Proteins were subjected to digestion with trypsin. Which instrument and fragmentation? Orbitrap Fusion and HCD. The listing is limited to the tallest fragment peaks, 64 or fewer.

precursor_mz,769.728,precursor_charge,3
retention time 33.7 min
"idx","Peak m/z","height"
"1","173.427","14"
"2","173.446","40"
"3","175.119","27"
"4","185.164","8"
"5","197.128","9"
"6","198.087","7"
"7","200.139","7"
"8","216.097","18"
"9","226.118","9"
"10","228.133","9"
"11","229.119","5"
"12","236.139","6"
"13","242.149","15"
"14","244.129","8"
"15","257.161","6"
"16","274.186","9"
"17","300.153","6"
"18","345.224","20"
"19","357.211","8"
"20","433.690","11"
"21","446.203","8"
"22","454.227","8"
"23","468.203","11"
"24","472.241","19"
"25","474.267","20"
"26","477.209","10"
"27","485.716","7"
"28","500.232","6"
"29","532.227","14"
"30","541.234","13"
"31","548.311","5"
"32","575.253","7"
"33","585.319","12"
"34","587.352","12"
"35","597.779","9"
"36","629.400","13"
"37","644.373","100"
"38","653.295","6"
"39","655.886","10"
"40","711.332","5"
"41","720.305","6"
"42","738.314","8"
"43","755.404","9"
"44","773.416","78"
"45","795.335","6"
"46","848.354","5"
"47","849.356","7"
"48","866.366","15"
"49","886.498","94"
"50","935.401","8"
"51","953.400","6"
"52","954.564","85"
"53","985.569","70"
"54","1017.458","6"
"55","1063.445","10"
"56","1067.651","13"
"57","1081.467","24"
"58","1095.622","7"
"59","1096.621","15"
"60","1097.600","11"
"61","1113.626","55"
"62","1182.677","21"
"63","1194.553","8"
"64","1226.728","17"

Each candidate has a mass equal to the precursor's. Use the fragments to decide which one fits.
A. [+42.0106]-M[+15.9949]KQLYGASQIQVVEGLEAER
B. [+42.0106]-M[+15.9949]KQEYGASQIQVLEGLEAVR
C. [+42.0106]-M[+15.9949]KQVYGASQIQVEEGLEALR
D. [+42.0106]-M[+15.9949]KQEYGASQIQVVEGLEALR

B. Number of matched b and y ions: 2 for A, 24 for B, 2 for C and 18 for D.

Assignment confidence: 98%
What each peak is: 644.373: y6 | 886.498: y8 | 773.416: y7 | 985.569: y9 | 1113.626: y10 | 175.119: y1 | 1081.467: b9 | 345.224: y3 | 474.267: y4 | 216.097: internal SQ | 1226.728: y11 | 242.149: internal QI | 866.366: b7 | 532.227: b9-H2O++ | 541.234: b9++ | 587.352: y5 | 468.203: b8-H2O++ | 433.690: b7++ | 1063.445: b9-H2O | 477.209: b8++ | 274.186: y2 | 755.404: y7-H2O | 228.133: internal QV | 597.779: b10++ | 446.203: b3 | 1194.553: b10 | 935.401: b8-H2O | 738.314: b5 | 575.253: b4 | 1095.622: y10-H2O | 198.087: internal SQ-H2O | 849.356: b7-NH3 | 200.139: internal QV-CO | 795.335: b6 | 720.305: b5-H2O | 653.295: b11-NH3++ | 1017.458: b9-CH4SO | 257.161: y2-NH3 | 953.400: b8 | 711.332: b12++ | 848.354: b7-H2O | 548.311: y10-H2O++